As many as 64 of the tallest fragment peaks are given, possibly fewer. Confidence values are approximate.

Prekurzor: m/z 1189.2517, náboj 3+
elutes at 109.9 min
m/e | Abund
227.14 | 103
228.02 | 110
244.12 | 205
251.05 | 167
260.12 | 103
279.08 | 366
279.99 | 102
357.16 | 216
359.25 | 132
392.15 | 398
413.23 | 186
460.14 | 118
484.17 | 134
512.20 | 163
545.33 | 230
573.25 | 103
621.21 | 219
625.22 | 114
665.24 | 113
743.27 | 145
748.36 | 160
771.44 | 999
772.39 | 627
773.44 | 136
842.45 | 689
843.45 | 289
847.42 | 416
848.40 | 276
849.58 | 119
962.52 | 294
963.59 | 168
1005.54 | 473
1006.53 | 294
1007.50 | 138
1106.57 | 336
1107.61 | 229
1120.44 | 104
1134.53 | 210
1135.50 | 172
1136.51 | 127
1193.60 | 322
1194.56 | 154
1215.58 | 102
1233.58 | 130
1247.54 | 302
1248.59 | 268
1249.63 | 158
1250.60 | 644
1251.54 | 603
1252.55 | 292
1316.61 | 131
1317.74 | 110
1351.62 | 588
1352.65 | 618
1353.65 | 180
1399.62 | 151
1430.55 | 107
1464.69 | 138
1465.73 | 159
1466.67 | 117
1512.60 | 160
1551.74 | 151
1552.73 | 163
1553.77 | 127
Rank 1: MFIIDKVDGDIC[Trioxidation]LLNEFSITGSTYAPEGEVLK
Est. probability: 0.80
Could also be: none
Precursor neutral mass: 3564.733 Da
Peak assignments: 251.05 a2, 260.12 y2, 279.08 b2, 359.25 y3, 392.15 b3, 545.33 y5, 748.36 b6, 771.44 y7, 772.39 y7 13C, 842.45 y8, 843.45 y8 13C, 847.42 b7, 848.40 b7 13C, 962.52 b8, 963.59 b8 13C, 1005.54 y9, 1006.53 y9 13C, 1106.57 y10, 1107.61 y10 13C, 1134.53 b10, 1135.50 b10 13C, 1193.60 y11, 1194.56 y11 13C, 1233.58 y12-NH3, 1247.54 b11, 1248.59 b11 13C, 1250.60 y12, 1251.54 y12 13C, 1351.62 y13, 1352.65 y13 13C, 1464.69 y14, 1551.74 y15, 1552.73 y15 13C

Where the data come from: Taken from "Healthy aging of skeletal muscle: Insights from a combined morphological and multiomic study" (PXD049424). The material is from Homo sapiens. Sample details: material: skeletal muscle biopsy; clinical group: healthy (no neuromuscular disorder); extract: whole tissue protein lysate, tryptic digest. Digestion was done with trypsin. Which instrument and fragmentation? Orbitrap Fusion Lumos and HCD. Fragment m/z values are accurate only to about 0.5.